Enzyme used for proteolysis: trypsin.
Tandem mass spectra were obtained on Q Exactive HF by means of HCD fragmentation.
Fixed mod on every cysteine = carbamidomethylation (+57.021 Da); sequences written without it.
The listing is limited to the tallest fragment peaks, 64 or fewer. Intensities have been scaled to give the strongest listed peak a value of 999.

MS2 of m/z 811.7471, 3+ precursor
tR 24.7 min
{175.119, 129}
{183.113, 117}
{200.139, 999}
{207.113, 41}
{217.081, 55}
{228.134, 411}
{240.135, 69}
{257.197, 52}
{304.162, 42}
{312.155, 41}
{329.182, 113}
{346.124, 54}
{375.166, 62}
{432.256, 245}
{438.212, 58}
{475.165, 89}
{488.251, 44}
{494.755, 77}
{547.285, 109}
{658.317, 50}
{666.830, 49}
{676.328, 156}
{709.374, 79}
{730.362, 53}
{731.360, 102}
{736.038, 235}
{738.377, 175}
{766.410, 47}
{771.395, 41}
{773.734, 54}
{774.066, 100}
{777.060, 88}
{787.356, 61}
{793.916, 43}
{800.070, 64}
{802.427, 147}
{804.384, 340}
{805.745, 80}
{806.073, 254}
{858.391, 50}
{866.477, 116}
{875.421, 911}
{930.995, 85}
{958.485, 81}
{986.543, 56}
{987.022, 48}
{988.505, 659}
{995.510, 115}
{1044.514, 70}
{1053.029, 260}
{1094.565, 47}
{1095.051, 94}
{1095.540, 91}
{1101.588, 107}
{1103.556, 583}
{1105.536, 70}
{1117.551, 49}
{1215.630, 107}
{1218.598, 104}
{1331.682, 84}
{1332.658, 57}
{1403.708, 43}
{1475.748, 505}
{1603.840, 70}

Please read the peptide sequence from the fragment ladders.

Precursor: m/z 811.7471; charge: 3+; neutral mass: 2432.219 Da.

Starting from water plus a proton (19.018), the y series reads from the C-terminus:
y1 175.119: +156.101 = R
y2 304.162: +129.043 = E
y3 432.256: +128.094 = K
y4 547.285: +115.029 = D
y5 676.328: +129.043 = E
y6 804.384: +128.056 = Q
y7 875.421: +71.037 = A
y8 988.505: +113.084 = L/I
y9 1101.588: +113.083 = L/I
y10 1215.630: +114.042 = N
y12 1475.748: +260.118 = a gap (could be L/I + M(+15.99), or P + Y, in either order)
y13 1603.840: +128.092 = K
Gap from the last y ion to MH+: 829.39 = an unread stretch

Start at 1.007 (a proton) and follow the b series from the N-terminus:
b2 228.134: +227.127 = a gap (could be A + R, or L/I + N, or Q + V, in either order)
b3 329.182: +101.048 = T
b ion 958.485: +629.303 = an unread stretch
b ion 1218.598: +260.113 = a gap (could be L/I + M(+15.99), or P + Y, in either order)

b 329.182 plus y 1603.840 differs from the neutral mass plus two protons by 501.21 = an unread stretch

These steps get as far as [gap 227.127]T[gap 501.21]K[gap 260.113]NLLAQEDKER, leaving the gaps open. Any L could be I.

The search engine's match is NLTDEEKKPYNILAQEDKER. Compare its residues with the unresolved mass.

227.127 Da is NL, whose residues add up to 227.127.
501.21 Da is DEEK, whose residues add up to 501.207.
260.113 Da is PY, whose residues add up to 260.116.
Total: 2432.218 Da calculated, 2432.219 Da from the precursor.

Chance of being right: 0.99
Ions assigned:
m/z 200.139: a2
m/z 875.421: y7
m/z 988.505: y8
m/z 1103.556: y18^2
m/z 1475.748: y12
m/z 228.134: b2
m/z 804.384: y6
m/z 1053.029: y17^2
m/z 806.073: precursor-NH3^3
m/z 432.256: y3
m/z 736.038: y18^3
m/z 738.377: y12^2
m/z 676.328: y5
m/z 802.427: y13^2
m/z 175.119: y1
m/z 866.477: y14^2
m/z 995.510: y16^2
m/z 329.182: b3
m/z 547.285: y4
m/z 1101.588: y9
m/z 1215.630: y10
m/z 1218.598: b10
m/z 774.066: y19^3 13C
m/z 475.165: int TDEE
m/z 930.995: y15^2
m/z 958.485: b8
m/z 805.745: precursor-H2O^3
m/z 494.755: y8^2
m/z 1603.840: y13
m/z 1044.514: y17-NH3^2
m/z 375.166: int PYN
m/z 787.356: y6-NH3
m/z 438.212: y7^2
m/z 217.081: int TD
m/z 346.124: int TDE
m/z 773.734: y19^3
m/z 257.197: int KK
m/z 858.391: y7-NH3
m/z 658.317: y5-H2O
m/z 666.830: b11^2
m/z 488.251: int PYNI
m/z 793.916: y13-NH3^2
m/z 304.162: y2
m/z 312.155: b3-NH3
m/z 771.395: b13-NH3^2